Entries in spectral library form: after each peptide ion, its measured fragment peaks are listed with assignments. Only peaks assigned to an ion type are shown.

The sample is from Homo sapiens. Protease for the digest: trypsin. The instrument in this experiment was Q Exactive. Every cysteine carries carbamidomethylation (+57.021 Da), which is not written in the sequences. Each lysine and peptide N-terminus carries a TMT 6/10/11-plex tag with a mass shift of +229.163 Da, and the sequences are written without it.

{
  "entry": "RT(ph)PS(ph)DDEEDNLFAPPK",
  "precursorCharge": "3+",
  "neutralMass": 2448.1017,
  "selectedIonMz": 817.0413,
  "peaks": [[120.080,0.271,"imm F"],[230.170,0.996,"intact tag"],[285.693,0.092,"y3++"],[376.275,1.000,"y1"],[386.268,0.114,"b1"],[469.307,0.610,"b2-H3PO4"],[473.327,0.687,"y2"],[482.209,0.109,"b6-H3PO4++"],[552.371,0.059,"y3-H2O"],[570.380,0.725,"y3"],[641.419,0.254,"y4"],[725.788,0.090,"b10-H3PO4++"]]
}
Estimated probability: 0.99